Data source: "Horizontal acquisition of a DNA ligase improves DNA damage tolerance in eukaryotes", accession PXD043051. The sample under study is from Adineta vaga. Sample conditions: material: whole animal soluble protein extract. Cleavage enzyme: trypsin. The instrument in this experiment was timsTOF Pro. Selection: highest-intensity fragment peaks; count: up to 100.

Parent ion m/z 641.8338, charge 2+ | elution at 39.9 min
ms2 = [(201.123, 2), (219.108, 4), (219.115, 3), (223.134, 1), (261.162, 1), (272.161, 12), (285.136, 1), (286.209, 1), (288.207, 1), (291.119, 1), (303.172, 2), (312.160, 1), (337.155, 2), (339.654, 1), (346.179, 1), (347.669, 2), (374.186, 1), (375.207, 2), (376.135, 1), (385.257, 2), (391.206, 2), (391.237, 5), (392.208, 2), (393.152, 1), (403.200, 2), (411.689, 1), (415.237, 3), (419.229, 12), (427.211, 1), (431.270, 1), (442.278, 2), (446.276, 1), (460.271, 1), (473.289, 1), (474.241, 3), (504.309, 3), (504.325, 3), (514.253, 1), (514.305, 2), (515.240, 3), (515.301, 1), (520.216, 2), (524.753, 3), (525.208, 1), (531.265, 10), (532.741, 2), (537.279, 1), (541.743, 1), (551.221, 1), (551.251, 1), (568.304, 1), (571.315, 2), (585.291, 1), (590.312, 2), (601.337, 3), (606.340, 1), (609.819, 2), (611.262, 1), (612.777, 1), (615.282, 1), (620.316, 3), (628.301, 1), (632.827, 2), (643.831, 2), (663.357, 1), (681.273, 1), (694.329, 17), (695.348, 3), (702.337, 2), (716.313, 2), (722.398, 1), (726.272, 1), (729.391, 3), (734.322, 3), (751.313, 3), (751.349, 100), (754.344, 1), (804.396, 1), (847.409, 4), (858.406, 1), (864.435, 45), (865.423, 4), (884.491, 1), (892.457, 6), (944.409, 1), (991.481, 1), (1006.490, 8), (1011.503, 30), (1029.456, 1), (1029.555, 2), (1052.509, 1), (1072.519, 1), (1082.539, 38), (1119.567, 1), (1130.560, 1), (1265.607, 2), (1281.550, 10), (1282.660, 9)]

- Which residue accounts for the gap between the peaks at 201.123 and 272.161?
  Peak-to-peak difference 71.038; matches alanine (A), residue mass 71.037.

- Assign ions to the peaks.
  751.349 y7, 864.435 y8, 1082.539 y10, 1011.503 y9, 694.329 y6, 272.161 b3, 419.229 b4, 531.265 y5, 1282.660 parent, 391.237 a4, 847.409 y8-NH3, 734.322 y7-NH3, 474.241 y4, 219.115 int AF, 201.123 b2, 347.669 y6++, 632.827 parent-H2O++, 514.305 b5-H2O, 431.270 int VAFI, 261.162 int FI

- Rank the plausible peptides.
  TVAFIGYGNQGR - 99%

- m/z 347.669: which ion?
  The annotation at m/z 347.669 is y6++, which stands for the last 6 residues (YGNQGR), charge 2+.

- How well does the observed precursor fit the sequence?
  Error +5.0 ppm vs. calculated m/z 641.8306.